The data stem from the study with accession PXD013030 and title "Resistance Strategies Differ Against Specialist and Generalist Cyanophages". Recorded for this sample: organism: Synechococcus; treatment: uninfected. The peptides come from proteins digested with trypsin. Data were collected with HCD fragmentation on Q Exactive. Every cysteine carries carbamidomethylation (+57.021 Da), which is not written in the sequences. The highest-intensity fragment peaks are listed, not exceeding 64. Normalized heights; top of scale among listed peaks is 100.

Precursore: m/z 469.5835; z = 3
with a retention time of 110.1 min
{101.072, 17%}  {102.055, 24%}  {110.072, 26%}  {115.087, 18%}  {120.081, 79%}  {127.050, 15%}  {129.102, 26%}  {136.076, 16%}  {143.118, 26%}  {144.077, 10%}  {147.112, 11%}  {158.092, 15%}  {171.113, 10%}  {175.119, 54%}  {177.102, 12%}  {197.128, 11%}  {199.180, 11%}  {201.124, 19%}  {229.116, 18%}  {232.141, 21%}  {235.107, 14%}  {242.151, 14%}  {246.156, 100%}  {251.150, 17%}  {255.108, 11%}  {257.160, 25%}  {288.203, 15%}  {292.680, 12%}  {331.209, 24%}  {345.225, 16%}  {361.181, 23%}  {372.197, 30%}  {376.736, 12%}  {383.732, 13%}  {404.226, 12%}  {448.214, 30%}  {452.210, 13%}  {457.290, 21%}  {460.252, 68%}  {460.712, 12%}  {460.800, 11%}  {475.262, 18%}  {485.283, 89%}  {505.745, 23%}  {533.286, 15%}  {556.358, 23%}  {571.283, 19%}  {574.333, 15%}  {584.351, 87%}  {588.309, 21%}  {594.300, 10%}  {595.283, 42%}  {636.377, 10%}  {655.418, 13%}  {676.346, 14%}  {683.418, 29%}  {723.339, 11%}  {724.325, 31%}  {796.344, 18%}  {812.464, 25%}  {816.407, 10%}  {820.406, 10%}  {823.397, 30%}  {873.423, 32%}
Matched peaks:
* 175.119 = y1
* 246.156 = y2
* 361.181 = y3
* 448.214 = y4
* 595.283 = y5
* 724.325 = y6
* 823.397 = y7
* 372.197 = b3
* 485.283 = b4
* 584.351 = b5
* 292.680 = b5^2+
* 683.418 = b6
* 812.464 = b7
* 158.092 = y1-NH3
* 457.290 = a4
* 556.358 = a5
* 201.124 = int. VE-CO
* 229.116 = int. VE
* 235.107 = int. FS
* 242.151 = int. QL
* 101.072 = Q immonium
* 102.055 = E immonium
* 120.081 = F immonium
Assignment: RSQLVVEFSN[+0.9840]AR
Reliability: secure
Elemental formula: C60H99N19O20
Error: -1.9 ppm
Intensity explained: 54%
Bonds covered: 9 of 11
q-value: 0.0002
Order not fixed by the main ion series: R1-Q3